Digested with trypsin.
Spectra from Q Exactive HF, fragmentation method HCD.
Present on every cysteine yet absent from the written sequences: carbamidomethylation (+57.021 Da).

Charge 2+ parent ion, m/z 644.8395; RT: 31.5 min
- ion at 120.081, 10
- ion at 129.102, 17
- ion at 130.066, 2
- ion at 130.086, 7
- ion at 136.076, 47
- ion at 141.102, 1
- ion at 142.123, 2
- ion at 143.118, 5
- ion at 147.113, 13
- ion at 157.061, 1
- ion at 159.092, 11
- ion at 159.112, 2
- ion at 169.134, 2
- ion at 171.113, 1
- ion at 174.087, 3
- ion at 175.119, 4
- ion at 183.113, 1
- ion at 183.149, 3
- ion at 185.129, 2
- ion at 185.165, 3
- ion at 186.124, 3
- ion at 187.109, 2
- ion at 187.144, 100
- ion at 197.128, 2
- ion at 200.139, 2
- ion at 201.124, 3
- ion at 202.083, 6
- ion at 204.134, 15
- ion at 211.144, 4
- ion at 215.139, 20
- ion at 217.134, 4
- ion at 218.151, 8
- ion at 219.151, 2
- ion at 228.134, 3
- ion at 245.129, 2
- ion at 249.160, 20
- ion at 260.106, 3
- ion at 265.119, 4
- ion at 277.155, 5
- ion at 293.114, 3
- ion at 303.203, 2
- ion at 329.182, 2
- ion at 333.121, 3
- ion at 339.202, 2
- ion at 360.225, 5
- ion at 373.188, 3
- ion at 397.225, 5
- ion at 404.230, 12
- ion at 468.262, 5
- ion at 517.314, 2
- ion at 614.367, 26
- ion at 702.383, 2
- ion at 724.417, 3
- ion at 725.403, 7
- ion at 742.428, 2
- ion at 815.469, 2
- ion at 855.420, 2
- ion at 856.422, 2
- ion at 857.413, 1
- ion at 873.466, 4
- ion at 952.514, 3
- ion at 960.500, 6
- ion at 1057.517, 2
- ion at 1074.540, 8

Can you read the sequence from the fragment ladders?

The 2+ precursor at m/z 644.8395 corresponds to a neutral mass of 1287.664 Da.

y ladder as read from the C-terminus, with water plus a proton (19.018) as the base:
y1 147.113: +128.095 = K
y2 218.151: +71.038 = A
y3 404.230: +186.079 = W
y4 517.314: +113.084 = L/I
y5 614.367: +97.053 = P
y6 742.428: +128.061 = Q
y7 873.466: +131.038 = M
y8 960.500: +87.034 = S
y9 1074.540: +114.040 = N
Remainder from the last y ion to MH+: 214.13 = maybe L/I + T; order not shown

b ladder, starting at 1.007 for a proton, read from the N-terminus:
b2 215.139: +214.132 = maybe L/I + T; order not shown
b3 329.182: +114.043 = N

These singly charged ions give only part of the sequence: (214.132 Da)NSMQPLWAK. L stands for leucine or isoleucine, which have the same mass.

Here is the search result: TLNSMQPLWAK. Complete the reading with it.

214.132: TL, 214.132 by calculation
Calculated mass 1287.665 Da; observed 1287.664 Da.

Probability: 99%
Peak identities: 147.113: y1, 218.151: y2, 404.230: y3, 517.314: y4, 614.367: y5, 742.428: y6, 873.466: y7, 960.500: y8, 1074.540: y9, 215.139: b2, 329.182: b3, 129.102: y1-18, 130.086: y1-17, 200.139: y2-18, 201.124: y2-17, 725.403: y6-17, 1057.517: y9-17, 197.128: b2-18, 187.144: a2, 174.087: int NS-28, 183.149: int PL-28, 202.083: int NS, 211.144: int PL, 228.134: int LN, 260.106: int MQ, 333.121: int NSM, 339.202: int QPL, 397.225: int PLW, 468.262: int PLWA, 159.092: W immonium